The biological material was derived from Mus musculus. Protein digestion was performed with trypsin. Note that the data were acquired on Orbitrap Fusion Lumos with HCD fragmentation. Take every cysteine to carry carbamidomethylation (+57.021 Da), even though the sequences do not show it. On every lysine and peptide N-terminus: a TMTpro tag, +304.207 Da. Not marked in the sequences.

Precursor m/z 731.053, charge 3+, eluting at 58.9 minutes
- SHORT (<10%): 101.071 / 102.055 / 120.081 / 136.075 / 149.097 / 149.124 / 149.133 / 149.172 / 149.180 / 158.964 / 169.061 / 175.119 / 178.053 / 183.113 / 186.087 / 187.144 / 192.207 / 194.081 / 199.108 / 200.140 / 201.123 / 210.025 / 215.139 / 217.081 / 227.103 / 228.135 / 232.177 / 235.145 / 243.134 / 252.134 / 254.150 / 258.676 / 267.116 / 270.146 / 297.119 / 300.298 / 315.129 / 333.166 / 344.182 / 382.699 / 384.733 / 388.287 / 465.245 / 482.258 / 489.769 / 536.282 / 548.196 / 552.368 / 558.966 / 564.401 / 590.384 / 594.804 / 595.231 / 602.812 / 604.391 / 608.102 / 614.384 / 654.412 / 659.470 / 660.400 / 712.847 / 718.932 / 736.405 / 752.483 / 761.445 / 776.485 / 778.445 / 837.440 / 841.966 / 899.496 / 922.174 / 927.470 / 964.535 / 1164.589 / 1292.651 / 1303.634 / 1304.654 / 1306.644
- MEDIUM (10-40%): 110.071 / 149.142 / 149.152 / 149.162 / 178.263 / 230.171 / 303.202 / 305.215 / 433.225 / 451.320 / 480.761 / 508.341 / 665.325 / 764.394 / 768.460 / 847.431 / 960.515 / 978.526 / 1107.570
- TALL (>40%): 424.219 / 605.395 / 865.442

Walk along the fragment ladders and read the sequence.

The precursor, m/z 731.053 with charge state 3+, has neutral mass 2190.137 Da.

y series, read from the C-terminus, starting from water plus a proton (19.018):
y1 451.320: +432.302 = K(+304.21)
y2 508.341: +57.021 = G
y3 605.395: +97.054 = P
y4 768.460: +163.065 = Y
y5 899.496: +131.036 = M
Gap between the last y ion and the whole peptide (MH+): 1291.65 = unidentified residues

b series, read from the N-terminus, starting from a proton (1.007):
b1 465.245: +464.238 = C(+57.02) with the terminal +304.21
b2 536.282: +71.037 = A
b3 665.325: +129.043 = E
b4 764.394: +99.069 = V
b5 865.442: +101.048 = T
b6 978.526: +113.084 = L/I
b7 1107.570: +129.044 = E
b8 1164.589: +57.019 = G
b9 1292.651: +128.062 = Q

CAEVTLEGQMYPGK is the matched peptide, and its calculated mass is 2190.131 Da. Caveat: nothing in these steps tells L from I.

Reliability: very strong, 99%
Labelled peaks: y3 = 605.40, b5 = 865.44, b3 = 665.33, y1 = 451.32, b4 = 764.39, y3^2 = 303.20, b5-18 = 847.43, y2 = 508.34, b6 = 978.53, y4 = 768.46, b7 = 1107.57, tag ion = 305.22, b6-18 = 960.52, GQ internal = 186.09, LE internal = 243.13, b2 = 536.28, Y immonium = 136.08, b8 = 1164.59, TL internal = 215.14, TLE internal = 344.18, EGQ-18 internal = 297.12, VT-18 internal = 183.11, b9 = 1292.65, EGQ internal = 315.13, b1 = 465.25, y5 = 899.50, y4^2 = 384.73, VT internal = 201.12, Q immonium = 101.07, TL-28 internal = 187.14, E immonium = 102.06